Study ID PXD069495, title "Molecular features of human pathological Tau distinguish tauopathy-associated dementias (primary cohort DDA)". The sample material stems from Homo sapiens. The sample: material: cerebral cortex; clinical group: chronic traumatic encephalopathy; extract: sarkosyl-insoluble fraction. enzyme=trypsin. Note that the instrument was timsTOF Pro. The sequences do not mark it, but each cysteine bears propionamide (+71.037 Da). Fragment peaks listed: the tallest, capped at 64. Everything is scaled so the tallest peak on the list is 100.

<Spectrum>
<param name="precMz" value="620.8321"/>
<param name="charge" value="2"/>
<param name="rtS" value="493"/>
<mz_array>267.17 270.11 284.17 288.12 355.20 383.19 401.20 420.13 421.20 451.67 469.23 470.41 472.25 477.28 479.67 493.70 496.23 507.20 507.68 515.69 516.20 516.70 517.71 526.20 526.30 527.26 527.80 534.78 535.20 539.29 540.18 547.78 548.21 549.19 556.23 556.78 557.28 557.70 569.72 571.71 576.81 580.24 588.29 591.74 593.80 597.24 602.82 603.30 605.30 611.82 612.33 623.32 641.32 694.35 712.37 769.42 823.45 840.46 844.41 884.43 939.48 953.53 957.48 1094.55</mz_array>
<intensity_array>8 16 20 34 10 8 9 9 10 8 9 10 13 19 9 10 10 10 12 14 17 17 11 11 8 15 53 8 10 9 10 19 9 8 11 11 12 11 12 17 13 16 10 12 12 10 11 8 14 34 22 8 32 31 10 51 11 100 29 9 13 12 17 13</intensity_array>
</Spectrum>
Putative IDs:
#1 ADTIAKN(deam)ELHK [0.99]
Chemical formula: C53H89N15O19 | Calculated monoisotopic mass: 1239.6459 Da | Precursor mass error: +3.0 ppm | Explained intensity: 51% | Bond coverage: 9 of 10 | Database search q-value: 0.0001 | Protein match: Septin-11 (SEPTIN11, Q9NVA2) | Species: Homo sapiens | Measured neutral mass: 1239.650 Da | Order not shown by the fragments: A1-D2
Peak labels: {"840.46": "y7", "527.80": "y9 2+", "769.42": "y6", "611.82": "prec-H2O 2+", "288.12": "b3", "641.32": "y5", "844.41": "b8", "284.17": "y2", "547.78": "b10 2+", "477.28": "y8 2+", "957.48": "b9", "270.11": "b3-H2O", "939.48": "b9-H2O", "1094.55": "b10", "576.81": "y10-NH3 2+", "472.25": "b5", "953.53": "y8", "401.20": "b4", "623.32": "y5-H2O", "383.19": "b4-H2O", "526.30": "y4"}